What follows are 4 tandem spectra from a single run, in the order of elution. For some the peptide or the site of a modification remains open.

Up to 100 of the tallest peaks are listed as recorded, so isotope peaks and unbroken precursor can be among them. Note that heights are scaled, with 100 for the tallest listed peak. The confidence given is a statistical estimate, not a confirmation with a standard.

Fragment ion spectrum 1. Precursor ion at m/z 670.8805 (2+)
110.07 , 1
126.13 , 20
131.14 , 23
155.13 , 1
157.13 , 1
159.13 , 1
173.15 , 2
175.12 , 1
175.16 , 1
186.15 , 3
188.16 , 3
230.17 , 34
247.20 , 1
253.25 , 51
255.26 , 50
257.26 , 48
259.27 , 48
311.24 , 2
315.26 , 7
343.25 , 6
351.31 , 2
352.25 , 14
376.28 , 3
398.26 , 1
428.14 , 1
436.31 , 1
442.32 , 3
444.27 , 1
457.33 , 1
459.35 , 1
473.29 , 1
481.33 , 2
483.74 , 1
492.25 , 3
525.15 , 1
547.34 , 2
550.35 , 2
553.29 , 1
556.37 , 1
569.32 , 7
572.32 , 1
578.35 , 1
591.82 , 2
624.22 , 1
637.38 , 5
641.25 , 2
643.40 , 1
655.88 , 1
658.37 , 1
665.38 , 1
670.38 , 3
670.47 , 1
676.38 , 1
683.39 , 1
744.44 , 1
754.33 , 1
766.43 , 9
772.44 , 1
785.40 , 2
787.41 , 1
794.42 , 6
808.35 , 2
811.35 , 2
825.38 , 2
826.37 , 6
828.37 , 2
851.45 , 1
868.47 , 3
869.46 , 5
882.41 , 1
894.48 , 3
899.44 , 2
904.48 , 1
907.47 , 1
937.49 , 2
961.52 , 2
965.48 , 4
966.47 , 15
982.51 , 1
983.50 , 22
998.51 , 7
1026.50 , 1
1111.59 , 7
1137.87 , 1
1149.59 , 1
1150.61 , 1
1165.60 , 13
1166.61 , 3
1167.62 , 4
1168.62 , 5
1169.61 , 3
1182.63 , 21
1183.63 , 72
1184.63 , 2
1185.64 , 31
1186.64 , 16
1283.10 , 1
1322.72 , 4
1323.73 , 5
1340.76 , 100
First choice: (+229.16)-IVNSEGNK(+229.16), carrying a sodium ion in place of a proton (+21.982 Da) at an undetermined site
Assignment confidence: tentative
Fragment matches: reporter 126.13, reporter 131.14, cleaved tag 230.17, a1 315.26, b1 343.25, y1 376.28, b2 442.32, y2-NH3 473.29, y3 547.34, b3 556.37, b4 643.40, a5 766.43, y5 785.40, b5 794.42, b6 851.45, y6-NH3 882.41, y6 899.44, a7 937.49, b7 965.48, y7 998.51, precursor 1340.76

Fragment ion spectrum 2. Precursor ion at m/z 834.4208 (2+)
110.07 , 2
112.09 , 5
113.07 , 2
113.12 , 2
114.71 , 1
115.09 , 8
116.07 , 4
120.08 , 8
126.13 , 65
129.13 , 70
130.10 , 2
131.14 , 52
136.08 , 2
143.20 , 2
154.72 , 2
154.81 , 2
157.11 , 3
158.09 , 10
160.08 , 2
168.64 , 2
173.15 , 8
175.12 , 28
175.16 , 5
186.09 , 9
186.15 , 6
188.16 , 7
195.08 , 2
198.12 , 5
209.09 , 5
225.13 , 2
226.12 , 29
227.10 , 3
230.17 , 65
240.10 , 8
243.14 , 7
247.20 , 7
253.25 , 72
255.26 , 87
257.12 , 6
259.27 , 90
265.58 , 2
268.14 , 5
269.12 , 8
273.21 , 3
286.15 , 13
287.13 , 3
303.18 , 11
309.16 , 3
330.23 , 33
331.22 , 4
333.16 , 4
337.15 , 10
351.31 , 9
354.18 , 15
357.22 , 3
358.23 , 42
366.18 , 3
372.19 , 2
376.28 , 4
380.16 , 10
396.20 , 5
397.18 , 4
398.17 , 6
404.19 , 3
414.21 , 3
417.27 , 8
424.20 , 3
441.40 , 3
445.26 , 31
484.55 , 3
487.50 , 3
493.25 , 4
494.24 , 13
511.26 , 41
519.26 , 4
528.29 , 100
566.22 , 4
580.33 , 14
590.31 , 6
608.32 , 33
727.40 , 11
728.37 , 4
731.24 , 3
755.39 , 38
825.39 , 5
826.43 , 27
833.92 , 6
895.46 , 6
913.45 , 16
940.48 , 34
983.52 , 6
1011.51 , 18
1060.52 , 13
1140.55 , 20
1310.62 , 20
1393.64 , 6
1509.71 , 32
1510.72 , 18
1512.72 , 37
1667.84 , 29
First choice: (+229.16)-QSYFANAQ(+0.98)PQQR
Assignment confidence: firm
Fragment matches: imm R-NH3 112.09, imm F 120.08, reporter 126.13, reporter 129.13, reporter 131.14, imm Y 136.08, y1-H2O 157.11, y1-NH3 158.09, y1 175.12, internal AN 186.09, internal PQ-CO 198.12, internal PQ 226.12, internal Q(+0.98)P 227.10, cleaved tag 230.17, internal QQ 257.12, y2-NH3 286.15, y2 303.18, a1 330.23, internal FAN 333.16, internal PQQ 354.18, b1 358.23, internal SYF 398.17, internal FANA 404.19, y3-NH3 414.21, a2 417.27, b2 445.26, y4-NH3 511.26, y4 528.29, a3 580.33, b3-H2O 590.31, b3 608.32, a4 727.40, y6 728.37, b4 755.39, y7-NH3 825.39, b5 826.43, y8 913.45, b6 940.48, a7 983.52, b7 1011.51, y9 1060.52, b8 1140.55, y11 1310.62, precursor 1667.84

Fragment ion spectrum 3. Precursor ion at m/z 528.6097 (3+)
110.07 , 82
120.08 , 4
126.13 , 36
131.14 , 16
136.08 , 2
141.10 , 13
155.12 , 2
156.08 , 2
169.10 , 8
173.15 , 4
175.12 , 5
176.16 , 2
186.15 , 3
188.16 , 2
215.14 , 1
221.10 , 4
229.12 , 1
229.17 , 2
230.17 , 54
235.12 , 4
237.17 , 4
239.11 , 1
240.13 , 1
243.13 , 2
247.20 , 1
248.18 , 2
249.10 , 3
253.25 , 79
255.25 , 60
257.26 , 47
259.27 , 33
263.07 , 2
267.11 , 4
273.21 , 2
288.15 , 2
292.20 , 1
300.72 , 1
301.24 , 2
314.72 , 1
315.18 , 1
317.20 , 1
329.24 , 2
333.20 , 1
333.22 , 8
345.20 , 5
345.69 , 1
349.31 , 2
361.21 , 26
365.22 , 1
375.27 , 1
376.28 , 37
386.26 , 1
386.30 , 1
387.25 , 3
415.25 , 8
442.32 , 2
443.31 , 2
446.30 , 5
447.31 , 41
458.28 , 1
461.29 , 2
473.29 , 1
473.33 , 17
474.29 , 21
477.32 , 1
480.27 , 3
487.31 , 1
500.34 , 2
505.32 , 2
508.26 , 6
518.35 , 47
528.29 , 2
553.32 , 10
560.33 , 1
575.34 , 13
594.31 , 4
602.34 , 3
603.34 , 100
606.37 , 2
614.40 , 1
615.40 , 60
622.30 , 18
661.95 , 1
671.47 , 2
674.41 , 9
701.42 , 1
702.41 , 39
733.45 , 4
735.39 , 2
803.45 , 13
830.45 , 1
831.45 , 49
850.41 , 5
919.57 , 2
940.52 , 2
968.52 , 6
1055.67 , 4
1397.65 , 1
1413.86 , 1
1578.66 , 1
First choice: (+229.16)-DYNIDM(+15.99)NPK(+229.16)
Assignment confidence: fair
Fragment matches: reporter 126.13, reporter 131.14, imm Y 136.08, cleaved tag 230.17, y2 2+ 237.17, a1 317.20, b1 345.20, y1 376.28, y2 473.33, a2 480.27, b2 508.26, a3 594.31, b3 622.30, b4 735.39, b5 850.41

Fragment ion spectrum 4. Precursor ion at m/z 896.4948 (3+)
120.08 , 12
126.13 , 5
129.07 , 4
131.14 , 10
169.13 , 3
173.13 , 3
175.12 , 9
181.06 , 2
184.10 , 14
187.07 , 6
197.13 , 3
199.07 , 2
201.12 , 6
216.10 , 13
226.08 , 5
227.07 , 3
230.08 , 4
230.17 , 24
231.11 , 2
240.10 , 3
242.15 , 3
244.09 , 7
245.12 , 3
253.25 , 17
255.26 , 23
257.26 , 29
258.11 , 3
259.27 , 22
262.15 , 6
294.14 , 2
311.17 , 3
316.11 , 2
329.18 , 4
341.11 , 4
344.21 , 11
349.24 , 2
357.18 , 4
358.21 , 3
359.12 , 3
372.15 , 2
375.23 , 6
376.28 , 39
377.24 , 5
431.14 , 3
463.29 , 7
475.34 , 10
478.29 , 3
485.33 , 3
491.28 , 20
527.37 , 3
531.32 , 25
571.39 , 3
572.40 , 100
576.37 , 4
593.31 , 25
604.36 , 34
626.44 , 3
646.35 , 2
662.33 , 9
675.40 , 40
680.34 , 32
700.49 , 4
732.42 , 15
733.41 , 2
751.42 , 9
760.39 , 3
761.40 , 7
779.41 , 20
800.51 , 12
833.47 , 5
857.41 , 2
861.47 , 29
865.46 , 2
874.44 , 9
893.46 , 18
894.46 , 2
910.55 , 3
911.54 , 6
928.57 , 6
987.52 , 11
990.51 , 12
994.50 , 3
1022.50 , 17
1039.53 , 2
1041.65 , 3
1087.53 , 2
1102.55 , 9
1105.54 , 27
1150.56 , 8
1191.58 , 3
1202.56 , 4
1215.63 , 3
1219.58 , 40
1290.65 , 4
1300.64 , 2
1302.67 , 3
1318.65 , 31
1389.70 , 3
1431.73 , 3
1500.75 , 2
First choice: (+229.16)-NFLAGEEDNVISQIQK(+100.02)PVK(+229.16)
Assignment confidence: good
Fragment matches: imm F 120.08, reporter 126.13, internal AG 129.07, reporter 131.14, internal PV-CO 169.13, internal IS-CO 173.13, internal GE 187.07, internal PV 197.13, internal IS 201.12, internal SQ 216.10, internal DN 230.08, cleaved tag 230.17, internal AGE-H2O 240.10, internal QI 242.15, internal AGE 258.11, internal ISQ-H2O 311.17, internal GEE 316.11, internal ISQ 329.18, internal EDN-H2O 341.11, b1 344.21, internal QK(+100.02) 357.18, internal EDN 359.12, y1 376.28, internal GEED 431.14, a2 463.29, y2 475.34, b2 491.28, y3 572.40, a3 576.37, b3 604.36, b4 675.40, b5 732.42, y4 800.51, a6 833.47, b6 861.47, y5-NH3 911.54, y5 928.57, b7 990.51, y6 1041.65, b8-H2O 1087.53, b8 1105.54, a9 1191.58, b9-NH3 1202.56, b9 1219.58, a10 1290.65, b10-H2O 1300.64, b10 1318.65, b11 1431.73, b12-H2O 1500.75

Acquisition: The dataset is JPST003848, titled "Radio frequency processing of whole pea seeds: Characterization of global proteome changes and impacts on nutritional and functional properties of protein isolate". The biological material was derived from Lathyrus oleraceus subsp. oleraceus. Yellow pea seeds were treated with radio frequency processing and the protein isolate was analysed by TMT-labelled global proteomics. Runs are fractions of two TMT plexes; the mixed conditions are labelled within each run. enzyme=trypsin. Acquired on Q Exactive.